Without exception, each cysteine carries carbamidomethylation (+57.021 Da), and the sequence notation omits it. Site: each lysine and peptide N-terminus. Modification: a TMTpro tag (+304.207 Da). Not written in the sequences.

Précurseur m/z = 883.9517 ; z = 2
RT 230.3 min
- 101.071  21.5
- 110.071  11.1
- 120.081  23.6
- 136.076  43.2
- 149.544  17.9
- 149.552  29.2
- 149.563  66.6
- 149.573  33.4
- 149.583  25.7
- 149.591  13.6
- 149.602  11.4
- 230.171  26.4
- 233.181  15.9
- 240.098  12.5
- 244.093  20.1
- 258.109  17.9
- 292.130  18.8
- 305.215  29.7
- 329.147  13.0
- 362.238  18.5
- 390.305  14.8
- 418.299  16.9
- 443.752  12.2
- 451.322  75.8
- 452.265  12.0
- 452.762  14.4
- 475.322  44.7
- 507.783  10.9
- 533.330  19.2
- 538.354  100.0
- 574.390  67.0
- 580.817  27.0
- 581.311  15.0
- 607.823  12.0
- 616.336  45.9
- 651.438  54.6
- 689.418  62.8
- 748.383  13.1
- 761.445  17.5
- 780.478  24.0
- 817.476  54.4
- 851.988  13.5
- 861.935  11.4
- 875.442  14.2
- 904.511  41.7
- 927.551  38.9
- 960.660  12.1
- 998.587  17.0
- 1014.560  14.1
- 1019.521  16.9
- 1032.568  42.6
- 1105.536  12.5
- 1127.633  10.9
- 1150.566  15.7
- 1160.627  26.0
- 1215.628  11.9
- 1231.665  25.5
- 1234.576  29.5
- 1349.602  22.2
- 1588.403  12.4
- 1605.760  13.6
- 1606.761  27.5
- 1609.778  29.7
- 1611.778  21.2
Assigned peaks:
  748.38 y6
  1105.54 y9 +VEE
  1234.58 y10 +E
  1349.60 y11 +D
  418.30 b1 +I
  533.33 b2 +D
  761.45 b4 +EV
  1019.52 b6 +EE
  1150.57 b7 +M
  390.31 a1
  875.44 prec-NH3²⁺
  305.22 whole tag
Interpretation: IDEVEEMLTNNR
Certainty: good
Molecular formula: C67[13C]7H124N18[15N]2O27S; Share of listed intensity explained: 13%; Backbone bonds with an ion: 6 of 11; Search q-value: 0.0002; From protein: NADH dehydrogenase [ubiquinone] iron-sulfur protein 2, mitochondrial (Ndufs2, Q91WD5); Measured neutral mass: 1765.889 Da
Likely interfering peptide: GIVDQSQQAYQEAFEISK, 3+, precursor 883.80. Ions: y1 451.32, b2 475.32, y2 538.35, b3 574.39, y3 651.44, b4 689.42, y4 780.48, b5 817.48, b6 904.51, y5 927.55, y6 998.59, b7 1032.57, y7 1127.63, b8 1160.63, b9 1231.67

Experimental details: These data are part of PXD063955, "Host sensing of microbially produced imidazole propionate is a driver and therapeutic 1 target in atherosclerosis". The sample under study is from Mus musculus. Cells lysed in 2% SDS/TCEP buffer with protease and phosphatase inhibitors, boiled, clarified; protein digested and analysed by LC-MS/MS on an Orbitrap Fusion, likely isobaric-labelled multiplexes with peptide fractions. Protein cleavage by trypsin. Fragment spectra were generated by HCD and measured on Orbitrap Fusion.